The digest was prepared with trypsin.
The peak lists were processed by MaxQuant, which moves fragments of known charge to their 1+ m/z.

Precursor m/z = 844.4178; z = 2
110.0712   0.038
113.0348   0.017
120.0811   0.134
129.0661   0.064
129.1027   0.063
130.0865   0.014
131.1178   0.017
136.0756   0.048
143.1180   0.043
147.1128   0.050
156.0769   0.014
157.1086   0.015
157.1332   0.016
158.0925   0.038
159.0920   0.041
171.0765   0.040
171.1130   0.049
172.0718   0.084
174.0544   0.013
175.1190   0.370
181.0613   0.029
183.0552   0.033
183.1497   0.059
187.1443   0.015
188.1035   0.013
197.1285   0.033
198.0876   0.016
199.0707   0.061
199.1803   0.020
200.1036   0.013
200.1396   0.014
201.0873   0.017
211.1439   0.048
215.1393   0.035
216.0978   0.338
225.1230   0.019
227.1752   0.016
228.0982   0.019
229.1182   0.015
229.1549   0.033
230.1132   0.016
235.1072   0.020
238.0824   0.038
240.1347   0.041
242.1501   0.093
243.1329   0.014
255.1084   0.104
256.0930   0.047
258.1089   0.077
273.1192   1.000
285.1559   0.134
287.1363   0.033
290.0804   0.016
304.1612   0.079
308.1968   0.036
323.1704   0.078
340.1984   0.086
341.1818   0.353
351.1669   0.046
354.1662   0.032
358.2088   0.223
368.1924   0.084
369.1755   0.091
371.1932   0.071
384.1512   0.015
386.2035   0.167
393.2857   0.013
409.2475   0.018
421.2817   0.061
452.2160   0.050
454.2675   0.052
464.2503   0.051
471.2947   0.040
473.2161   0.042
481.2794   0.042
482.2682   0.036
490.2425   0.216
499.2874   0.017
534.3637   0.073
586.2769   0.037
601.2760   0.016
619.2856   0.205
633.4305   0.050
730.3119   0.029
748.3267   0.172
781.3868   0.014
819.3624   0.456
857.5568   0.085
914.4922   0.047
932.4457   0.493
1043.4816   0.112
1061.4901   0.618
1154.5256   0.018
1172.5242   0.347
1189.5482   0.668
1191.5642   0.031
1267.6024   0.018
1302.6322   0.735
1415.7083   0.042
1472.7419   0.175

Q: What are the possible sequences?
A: TNGLLQELAEEWER
Confidence: firm
Lower-ranked matches: none found

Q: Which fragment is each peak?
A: 143.1180 -> int GL-CO; 157.1086 -> y1-H2O; 158.0925 -> y1-NH3; 159.0920 -> Imm-W; 171.1130 -> int GL; 172.0718 -> int NG; 175.1190 -> y1; 188.1035 -> a2; 198.0876 -> b2-H2O; 199.0707 -> b2-NH3; 199.1803 -> int LL-CO; 201.0873 -> int AE; 215.1393 -> int EL-CO; 216.0978 -> b2; 225.1230 -> int EL-H2O; 227.1752 -> int LL; 230.1132 -> int QE-CO; 242.1501 -> int LQ; 243.1329 -> int EL; 255.1084 -> b3-H2O; 256.0930 -> b3-NH3; 258.1089 -> int QE; 273.1192 -> b3; 285.1559 -> int NGL; 287.1363 -> y2-NH3; 304.1612 -> y2; 358.2088 -> a4; 368.1924 -> b4-H2O; 369.1755 -> b4-NH3; 371.1932 -> int LQE; 386.2035 -> b4; 471.2947 -> a5; 473.2161 -> y3-NH3; 481.2794 -> b5-H2O; 490.2425 -> y3; 499.2874 -> b5; 586.2769 -> y9-H2O(2+); 601.2760 -> y4-H2O; 619.2856 -> y4; 730.3119 -> y5-H2O; 748.3267 -> y5; 819.3624 -> y6; 932.4457 -> y7; 1043.4816 -> y8-H2O; 1061.4901 -> y8; 1172.5242 -> y9-NH3; 1189.5482 -> y9; 1302.6322 -> y10; 1415.7083 -> y11; 1472.7419 -> y12

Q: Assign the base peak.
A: At m/z 273.1192 the ion is b3, which denotes the first 3 residues (TNG), charge 1+.